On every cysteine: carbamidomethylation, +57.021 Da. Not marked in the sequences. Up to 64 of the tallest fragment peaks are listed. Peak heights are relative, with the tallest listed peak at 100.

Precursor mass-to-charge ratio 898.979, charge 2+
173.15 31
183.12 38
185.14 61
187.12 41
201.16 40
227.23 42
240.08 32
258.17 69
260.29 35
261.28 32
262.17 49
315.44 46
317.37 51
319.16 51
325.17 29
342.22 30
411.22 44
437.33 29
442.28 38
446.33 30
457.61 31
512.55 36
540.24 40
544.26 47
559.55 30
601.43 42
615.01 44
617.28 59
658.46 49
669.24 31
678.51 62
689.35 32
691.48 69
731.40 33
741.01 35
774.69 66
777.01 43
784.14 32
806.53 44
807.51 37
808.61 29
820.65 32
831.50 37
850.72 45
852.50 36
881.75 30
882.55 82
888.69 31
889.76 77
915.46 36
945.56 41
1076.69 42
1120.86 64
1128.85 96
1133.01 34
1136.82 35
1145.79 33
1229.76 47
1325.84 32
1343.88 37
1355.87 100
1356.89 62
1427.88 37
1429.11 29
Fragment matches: 446.33 = y4, 888.69 = y9, 945.56 = y10, 1145.79 = y12, 1355.87 = y14, 678.51 = y14^2, 258.17 = b3, 442.28 = b5, 852.50 = b9, 240.08 = b3-H2O, 889.76 = parent-H2O^2, 1356.89 = y14+i
Best match: AADLAPLAEGVASGQLSAR
Chance of being right: 90%
Theoretical neutral mass: 1795.9428 Da
Share of listed intensity explained: 22%
Bond coverage: 6 of 18
Neutral mass: 1795.943 Da
Order taken from the database: A1-D3, L4-A5, P6-L7, A8-E9, V11-Q15, L16-R19

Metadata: Proteolytic enzyme: trypsin. For these spectra the fragmentation method was HCD. Fragment masses are of low resolution, good to about 0.5 m/z.